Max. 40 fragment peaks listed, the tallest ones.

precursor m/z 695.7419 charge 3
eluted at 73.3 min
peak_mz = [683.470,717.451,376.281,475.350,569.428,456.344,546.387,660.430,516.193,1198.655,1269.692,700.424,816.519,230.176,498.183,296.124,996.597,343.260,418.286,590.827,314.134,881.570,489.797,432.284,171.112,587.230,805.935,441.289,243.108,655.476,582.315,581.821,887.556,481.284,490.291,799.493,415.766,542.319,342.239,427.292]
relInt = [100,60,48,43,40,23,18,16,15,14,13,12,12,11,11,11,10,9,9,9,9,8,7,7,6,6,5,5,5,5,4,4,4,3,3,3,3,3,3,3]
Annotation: 683.470 -> b(4) | 717.451 -> y(5) | 376.281 -> y(1) | 475.350 -> y(2) | 569.428 -> b(3) | 456.344 -> b(2) | 546.387 -> y(3) | 660.430 -> y(4) | 1198.655 -> b(9) | 1269.692 -> b(10) | 700.424 -> y(5)-NH3 | 816.519 -> y(6) | 296.124 -> int(PTD-H2O) | 996.597 -> b(7) | 343.260 -> b(1) | 314.134 -> int(PTD) | 881.570 -> b(6) | 171.112 -> int(AV) | 243.108 -> int(GNA) | 655.476 -> a(4) | 887.556 -> y(7) | 799.493 -> y(6)-NH3
Rank 1: (+229.16)-LLINPTDSDAVGNAVK(+229.16)
Confidence in the match: 0.99
Modifications: a TMT 6/10/11-plex tag on the N-terminus and a TMT 6/10/11-plex tag on K16 | Monoisotopic mass: 2084.1883 Da | Share of listed intensity explained: 81% | Bonds covered: 13 of 15 | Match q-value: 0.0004 | Organism: Escherichia coli | Neutral mass: 2084.204 Da | Cleavage: one end was not made by the enzyme | Order taken from the database: P5-T6, S8-D9

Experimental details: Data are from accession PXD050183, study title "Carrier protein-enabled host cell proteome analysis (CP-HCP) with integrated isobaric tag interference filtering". Organism: Escherichia coli. Digestion of the proteins employed trypsin. The instrument in this experiment was Orbitrap Fusion; ions were fragmented by HCD.